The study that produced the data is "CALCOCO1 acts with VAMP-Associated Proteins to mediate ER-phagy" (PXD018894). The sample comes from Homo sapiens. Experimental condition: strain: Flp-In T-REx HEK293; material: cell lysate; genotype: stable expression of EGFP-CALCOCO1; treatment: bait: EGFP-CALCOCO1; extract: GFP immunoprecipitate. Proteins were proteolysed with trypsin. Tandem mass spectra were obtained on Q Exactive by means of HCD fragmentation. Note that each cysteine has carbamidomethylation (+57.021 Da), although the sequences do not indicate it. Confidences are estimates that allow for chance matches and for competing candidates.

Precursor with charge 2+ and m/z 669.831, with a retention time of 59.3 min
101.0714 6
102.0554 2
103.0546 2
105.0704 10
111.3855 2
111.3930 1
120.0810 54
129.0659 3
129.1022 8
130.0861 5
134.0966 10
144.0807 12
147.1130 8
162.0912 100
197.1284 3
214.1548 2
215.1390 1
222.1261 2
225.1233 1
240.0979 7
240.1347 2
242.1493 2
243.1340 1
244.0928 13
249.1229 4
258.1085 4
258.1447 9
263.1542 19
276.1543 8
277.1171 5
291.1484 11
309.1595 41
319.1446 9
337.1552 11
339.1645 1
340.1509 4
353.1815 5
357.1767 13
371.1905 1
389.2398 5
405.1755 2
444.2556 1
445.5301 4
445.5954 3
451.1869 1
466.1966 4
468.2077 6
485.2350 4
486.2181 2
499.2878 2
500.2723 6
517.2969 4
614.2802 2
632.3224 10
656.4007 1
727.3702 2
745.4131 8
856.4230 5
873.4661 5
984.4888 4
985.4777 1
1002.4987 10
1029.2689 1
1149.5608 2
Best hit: (ac)-FFEQLDQIEK (prob. 0.85)
Modified residues: acetylation on the N-terminus; Chemical formula: C62H91N13O20; Theoretical neutral mass: 1337.6503 Da; Bonds covered: 9 of 9; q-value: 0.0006; Species: Homo sapiens; Observed mass: 1337.647 Da; Order taken from the database: none
Fragment ions:
  101.07 immonium Q
  102.06 immonium E
  120.08 immonium F
  129.10 y1-H2O+
  130.09 y1-NH3+
  147.11 y1+
  162.09 a1+
  214.15 internal QL-CO
  215.14 internal IE-CO
  225.12 internal IE-H2O
  240.10 internal EQ-H2O
  242.15 internal QL
  243.13 internal IE
  244.09 internal DQ
  249.12 internal FE-CO
  258.11 internal EQ
  258.14 y2-H2O+
  276.15 y2+
  277.12 internal FE
  309.16 a2+
  319.14 b2-H2O+
  337.16 b2+
  353.18 internal EQL-H2O
  357.18 internal QLD
  371.19 internal EQL
  389.24 y3+
  405.18 internal FEQ
  466.20 b3+
  485.24 internal QLDQ
  486.22 internal EQLD
  499.29 y4-H2O+
  500.27 y4-NH3+
  517.30 y4+
  632.32 y5+
  745.41 y6+
  873.47 y7+
  984.49 y8-H2O+
  985.48 y8-NH3+
  1002.50 y8+
  1149.56 y9+